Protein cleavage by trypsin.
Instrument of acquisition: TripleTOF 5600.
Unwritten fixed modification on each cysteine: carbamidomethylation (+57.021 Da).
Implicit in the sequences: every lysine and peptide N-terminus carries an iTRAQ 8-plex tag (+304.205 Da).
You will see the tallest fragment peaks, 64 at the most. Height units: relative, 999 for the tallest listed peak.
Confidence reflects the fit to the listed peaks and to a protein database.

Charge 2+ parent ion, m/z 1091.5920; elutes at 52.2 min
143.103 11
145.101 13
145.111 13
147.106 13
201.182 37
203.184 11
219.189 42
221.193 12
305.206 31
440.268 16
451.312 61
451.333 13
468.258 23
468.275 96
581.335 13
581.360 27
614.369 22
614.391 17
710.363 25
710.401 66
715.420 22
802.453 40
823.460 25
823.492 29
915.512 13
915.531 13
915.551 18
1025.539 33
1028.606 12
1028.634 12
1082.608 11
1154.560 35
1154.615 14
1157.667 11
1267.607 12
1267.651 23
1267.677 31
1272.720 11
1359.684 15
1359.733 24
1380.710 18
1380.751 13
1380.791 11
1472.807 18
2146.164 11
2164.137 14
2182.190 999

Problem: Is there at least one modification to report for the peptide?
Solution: No, none to report.

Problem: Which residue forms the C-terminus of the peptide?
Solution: K, that is, lysine.

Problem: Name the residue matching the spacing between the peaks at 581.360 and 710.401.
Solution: The spacing of 129.041 matches glutamate (E), whose residue mass is 129.043.

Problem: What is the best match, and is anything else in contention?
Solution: YLEISDEILSTYK (very high, 99%)

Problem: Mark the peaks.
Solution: 468.275 (b1), 710.401 (b3), 451.312 (y1), 802.453 (y4), 1025.539 (b6), 1267.677 (b8), 823.492 (b4), 581.360 (b2), 1359.733 (y9), 715.420 (y3), 1472.807 (y10), 915.551 (y5), 614.391 (y2), 1380.751 (b9), 1028.634 (y6), 1272.720 (y8), 1082.608 (prec-H2O++), 1157.667 (y7)